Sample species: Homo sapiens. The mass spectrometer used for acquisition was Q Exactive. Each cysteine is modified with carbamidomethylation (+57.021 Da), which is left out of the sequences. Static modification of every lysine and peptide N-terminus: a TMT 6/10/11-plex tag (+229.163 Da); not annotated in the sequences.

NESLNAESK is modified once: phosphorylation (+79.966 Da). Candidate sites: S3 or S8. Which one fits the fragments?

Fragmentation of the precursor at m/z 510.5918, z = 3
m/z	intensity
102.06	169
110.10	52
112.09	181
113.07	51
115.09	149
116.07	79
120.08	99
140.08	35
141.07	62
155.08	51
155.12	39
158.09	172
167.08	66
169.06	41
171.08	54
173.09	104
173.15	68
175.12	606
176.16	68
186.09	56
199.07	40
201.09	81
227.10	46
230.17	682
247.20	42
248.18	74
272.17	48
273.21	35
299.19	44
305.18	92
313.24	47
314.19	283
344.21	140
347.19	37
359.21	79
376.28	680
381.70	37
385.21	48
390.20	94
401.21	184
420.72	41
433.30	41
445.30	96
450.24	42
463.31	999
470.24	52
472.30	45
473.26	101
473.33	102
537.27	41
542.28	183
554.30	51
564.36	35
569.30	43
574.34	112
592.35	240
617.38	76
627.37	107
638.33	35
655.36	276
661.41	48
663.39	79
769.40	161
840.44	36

Site assignment: S3 (NES(+79.97)LNAESK). Placement on S3 fits y2 at 463.31, y3 at 592.35 and y4 at 663.39; placement on S8 does not.

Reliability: 99%
Labelled peaks: 463.31 [y2] | 230.17 [cleaved tag] | 376.28 [y1] | 655.36 [b4-H3PO4] | 592.35 [y3] | 542.28 [b3-H3PO4] | 102.06 [imm. E] | 769.40 [b5-H3PO4] | 344.21 [b1] | 574.34 [y3-H2O] | 473.26 [b2] | 445.30 [y2-H2O] | 663.39 [y4] | 840.44 [b6-H3PO4]